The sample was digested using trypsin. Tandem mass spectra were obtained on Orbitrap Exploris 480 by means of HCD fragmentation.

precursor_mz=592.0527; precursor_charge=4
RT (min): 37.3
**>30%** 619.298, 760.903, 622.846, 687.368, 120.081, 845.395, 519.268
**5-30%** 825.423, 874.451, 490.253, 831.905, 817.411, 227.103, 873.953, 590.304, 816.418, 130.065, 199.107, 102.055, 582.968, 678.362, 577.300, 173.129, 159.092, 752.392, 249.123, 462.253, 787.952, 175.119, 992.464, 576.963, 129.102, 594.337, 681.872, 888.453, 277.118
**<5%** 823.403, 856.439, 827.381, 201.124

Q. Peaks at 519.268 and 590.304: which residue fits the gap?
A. The match is alanine (A): gap 71.036, residue mass 71.037.

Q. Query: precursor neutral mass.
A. From (m/z − 1.00728) × 4 we get 2364.182 Da.

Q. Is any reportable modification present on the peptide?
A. No, nothing to report.

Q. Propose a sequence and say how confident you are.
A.
1. RFWEPEFEGTRLNLAGWTR | near certain

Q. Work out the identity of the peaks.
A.
m/z 619.298: b4
m/z 760.903: y13++
m/z 622.846: y11++
m/z 687.368: y12++
m/z 120.081: F immonium
m/z 845.395: b6
m/z 519.268: y4
m/z 825.423: y14++
m/z 874.451: y15++ iso1
m/z 490.253: b3
m/z 831.905: b13++
m/z 227.103: EP internal
m/z 873.953: y15++
m/z 590.304: y5
m/z 816.418: y14-H2O++
m/z 199.107: EP-CO internal
m/z 102.055: E immonium
m/z 582.968: y15+++
m/z 678.362: y12-H2O++
m/z 159.092: W immonium
m/z 752.392: y13-NH3++
m/z 249.123: EF-CO internal
m/z 175.119: y1
m/z 992.464: b7
m/z 594.337: y10++
m/z 888.453: b14++
m/z 277.118: EF internal
m/z 827.381: b6-H2O